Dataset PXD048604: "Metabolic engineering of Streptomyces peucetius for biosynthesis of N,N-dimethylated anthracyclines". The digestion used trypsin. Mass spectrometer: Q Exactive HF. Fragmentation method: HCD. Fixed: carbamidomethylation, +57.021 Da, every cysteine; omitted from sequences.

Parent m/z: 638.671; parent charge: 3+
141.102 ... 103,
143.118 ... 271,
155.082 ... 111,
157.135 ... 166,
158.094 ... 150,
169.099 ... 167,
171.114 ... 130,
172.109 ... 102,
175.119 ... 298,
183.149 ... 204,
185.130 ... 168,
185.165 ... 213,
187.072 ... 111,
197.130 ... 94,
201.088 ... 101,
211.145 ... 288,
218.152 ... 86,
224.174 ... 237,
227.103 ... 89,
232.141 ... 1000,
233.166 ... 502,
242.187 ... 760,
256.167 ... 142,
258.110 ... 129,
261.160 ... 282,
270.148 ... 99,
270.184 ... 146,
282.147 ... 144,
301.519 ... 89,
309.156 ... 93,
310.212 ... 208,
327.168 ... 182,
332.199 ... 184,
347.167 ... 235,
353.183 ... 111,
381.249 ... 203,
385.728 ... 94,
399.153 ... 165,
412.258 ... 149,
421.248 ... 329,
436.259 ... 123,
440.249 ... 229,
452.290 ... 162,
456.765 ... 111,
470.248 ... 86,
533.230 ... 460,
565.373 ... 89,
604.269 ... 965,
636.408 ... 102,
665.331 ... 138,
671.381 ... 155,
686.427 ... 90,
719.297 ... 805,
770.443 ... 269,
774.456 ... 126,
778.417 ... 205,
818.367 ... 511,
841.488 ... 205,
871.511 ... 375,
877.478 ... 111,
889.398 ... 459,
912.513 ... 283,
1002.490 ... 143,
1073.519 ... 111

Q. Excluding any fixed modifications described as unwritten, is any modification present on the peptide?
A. No modification to report.

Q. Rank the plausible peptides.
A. FLAEPLVAALAVDAGEDGR, 99%

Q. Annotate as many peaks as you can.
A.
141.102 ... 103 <none>,
143.118 ... 271 <internal-VA-28>,
155.082 ... 111 <none>,
157.135 ... 166 <internal-LA-28>,
158.094 ... 150 <y1-17>,
169.099 ... 167 <none>,
171.114 ... 130 <internal-VA>,
172.109 ... 102 <none>,
175.119 ... 298 <y1>,
183.149 ... 204 <internal-PL-28>,
185.130 ... 168 <internal-LA>,
185.165 ... 213 <none>,
187.072 ... 111 <internal-DA>,
197.130 ... 94 <none>,
201.088 ... 101 <internal-AE>,
211.145 ... 288 <internal-PL>,
218.152 ... 86 <none>,
224.174 ... 237 <none>,
227.103 ... 89 <internal-EP>,
232.141 ... 1000 <y2>,
233.166 ... 502 <a2>,
242.187 ... 760 <none>,
256.167 ... 142 <internal-AAL>,
258.110 ... 129 <y5-18^2>,
261.160 ... 282 <b2>,
270.148 ... 99 <none>,
270.184 ... 146 <none>,
282.147 ... 144 <none>,
301.519 ... 89 <none>,
309.156 ... 93 <none>,
310.212 ... 208 <internal-PLV>,
327.168 ... 182 <none>,
332.199 ... 184 <b3>,
347.167 ... 235 <y3>,
353.183 ... 111 <none>,
381.249 ... 203 <internal-PLVA>,
385.728 ... 94 <none>,
399.153 ... 165 <none>,
412.258 ... 149 <none>,
421.248 ... 329 <none>,
436.259 ... 123 <none>,
440.249 ... 229 <none>,
452.290 ... 162 <internal-PLVAA>,
456.765 ... 111 <none>,
470.248 ... 86 <none>,
533.230 ... 460 <y5>,
565.373 ... 89 <internal-PLVAAL>,
604.269 ... 965 <y6>,
636.408 ... 102 <none>,
665.331 ... 138 <none>,
671.381 ... 155 <b6>,
686.427 ... 90 <none>,
719.297 ... 805 <y7>,
770.443 ... 269 <b7>,
774.456 ... 126 <none>,
778.417 ... 205 <none>,
818.367 ... 511 <y8>,
841.488 ... 205 <b8>,
871.511 ... 375 <none>,
877.478 ... 111 <none>,
889.398 ... 459 <y9>,
912.513 ... 283 <b9>,
1002.490 ... 143 <y10>,
1073.519 ... 111 <y11>

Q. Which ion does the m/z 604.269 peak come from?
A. m/z 604.269 is labelled y6, which refers to the last 6 residues (AGEDGR), charge 1+.

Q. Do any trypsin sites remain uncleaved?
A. No missed sites.

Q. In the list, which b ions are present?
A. b2, b3, b6, b7, b8 and b9.

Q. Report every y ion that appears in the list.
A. y1, y2, y3, y5, y6, y7, y8, y9, y10 and y11.